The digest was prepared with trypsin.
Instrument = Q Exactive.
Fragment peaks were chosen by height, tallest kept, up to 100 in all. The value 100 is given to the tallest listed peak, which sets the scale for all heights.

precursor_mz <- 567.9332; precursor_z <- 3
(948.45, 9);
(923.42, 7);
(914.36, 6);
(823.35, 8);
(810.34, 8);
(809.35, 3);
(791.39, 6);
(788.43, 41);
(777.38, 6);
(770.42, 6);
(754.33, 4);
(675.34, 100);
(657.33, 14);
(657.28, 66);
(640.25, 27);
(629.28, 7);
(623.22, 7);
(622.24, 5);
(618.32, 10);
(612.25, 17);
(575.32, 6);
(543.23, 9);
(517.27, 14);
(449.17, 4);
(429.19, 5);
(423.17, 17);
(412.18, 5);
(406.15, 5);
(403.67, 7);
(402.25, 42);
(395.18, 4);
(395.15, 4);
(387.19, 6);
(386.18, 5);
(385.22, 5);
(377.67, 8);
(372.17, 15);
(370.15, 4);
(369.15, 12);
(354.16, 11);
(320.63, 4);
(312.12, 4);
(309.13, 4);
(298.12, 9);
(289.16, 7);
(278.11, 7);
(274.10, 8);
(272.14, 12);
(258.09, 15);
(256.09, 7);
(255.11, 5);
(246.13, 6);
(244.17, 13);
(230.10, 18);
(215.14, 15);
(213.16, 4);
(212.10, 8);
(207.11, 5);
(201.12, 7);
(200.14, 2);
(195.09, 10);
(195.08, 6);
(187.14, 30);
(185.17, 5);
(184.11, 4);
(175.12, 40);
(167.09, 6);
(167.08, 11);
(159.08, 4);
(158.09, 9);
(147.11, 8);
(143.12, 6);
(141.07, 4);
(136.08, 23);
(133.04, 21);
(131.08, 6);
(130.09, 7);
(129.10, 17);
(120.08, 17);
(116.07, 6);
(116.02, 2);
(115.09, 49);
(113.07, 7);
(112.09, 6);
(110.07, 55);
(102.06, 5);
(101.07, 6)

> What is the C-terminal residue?
Arginine, symbol R.

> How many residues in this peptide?
It contains 15 residues.

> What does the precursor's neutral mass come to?
From (m/z − 1.00728) × 3 we get 1700.778 Da.

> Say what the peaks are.
175.12 -> y1 +R; 289.16 -> y2 +N; 402.25 -> y3 +L; 517.27 -> y4 +D; 618.32 -> y5 +T; 675.34 -> y6 +G; 788.43 -> y7 +I; 948.45 -> y8 +C(+57.02); 372.17 -> b3 +SFH; 429.19 -> b4 +G; 543.23 -> b5 +N; 657.28 -> b6 +N; 754.33 -> b7 +P; 377.67 -> b7^2; 914.36 -> b8 +C(+57.02); 158.09 -> y1-NH3; 272.14 -> y2-NH3; 385.22 -> y3-NH3; 657.33 -> y6-H2O; 770.42 -> y7-H2O; 354.16 -> b3-H2O; 640.25 -> b6-NH3; 320.63 -> b6-NH3^2; 369.15 -> b7-NH3^2; 449.17 -> b8-NH3^2; 207.11 -> a2; 629.28 -> a6; 131.08 -> GT-CO internal; 141.07 -> GT-H2O internal; 159.08 -> GT internal; 167.09 -> HG-CO internal; 184.11 -> NP-CO internal; 195.09 -> HG internal; 212.10 -> NP internal; 230.10 -> PC(+57.02)-CO internal; 256.09 -> GTD-H2O internal; 258.09 -> PC(+57.02) internal; 274.10 -> GTD internal; 309.13 -> HGN internal; 387.19 -> IGTD internal; 423.17 -> HGNN internal; 110.07 -> imm H; 112.09 -> imm R-NH3; 120.08 -> imm F; 133.04 -> imm C(cam)

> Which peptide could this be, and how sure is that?
SFHGNNPC(+57.02)IGTDLNR, probability 0.99

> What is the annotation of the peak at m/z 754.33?
The m/z 754.33 peak is b7, meaning the first 7 residues (SFHGNNP), charge 1+.

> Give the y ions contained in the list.
y1, y2, y3, y4, y5, y6, y7 and y8.

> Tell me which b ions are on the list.
b3, b4, b5, b6, b7 and b8.